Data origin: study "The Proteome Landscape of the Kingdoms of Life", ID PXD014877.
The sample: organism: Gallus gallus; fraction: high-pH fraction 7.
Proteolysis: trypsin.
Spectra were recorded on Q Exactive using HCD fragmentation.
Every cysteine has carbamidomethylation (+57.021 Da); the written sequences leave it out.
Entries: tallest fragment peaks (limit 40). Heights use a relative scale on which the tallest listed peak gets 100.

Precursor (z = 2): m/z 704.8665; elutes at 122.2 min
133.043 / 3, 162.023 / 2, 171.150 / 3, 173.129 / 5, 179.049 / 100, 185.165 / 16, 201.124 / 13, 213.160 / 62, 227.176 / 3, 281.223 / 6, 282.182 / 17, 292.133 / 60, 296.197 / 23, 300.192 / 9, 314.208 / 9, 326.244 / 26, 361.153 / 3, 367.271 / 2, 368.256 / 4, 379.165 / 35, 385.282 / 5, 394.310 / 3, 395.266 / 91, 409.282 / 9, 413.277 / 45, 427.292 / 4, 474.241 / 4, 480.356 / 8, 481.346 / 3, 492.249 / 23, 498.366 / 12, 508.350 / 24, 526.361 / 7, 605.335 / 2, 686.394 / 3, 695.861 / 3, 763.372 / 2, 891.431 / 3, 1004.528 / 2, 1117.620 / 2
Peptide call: QYLLQTQLMDR
Chance of being right: 90%
Competing matches: none close
Modifications: none
Matched intensity: 11%
Backbone bonds with an ion: 4 of 10
Source protein: Golgin A2 (GOLGA2, A0A8V1AJE2)
Residues: 671-681
Taxon: Gallus gallus
Neutral mass: 1407.718 Da
Residues whose order the peaks leave open: Q1-Y2, T6-R11
Annotated peaks: 292.133: b2, 695.861: p-H2O²⁺, 763.372: y6, 891.431: y7, 1004.528: y8, 1117.620: y9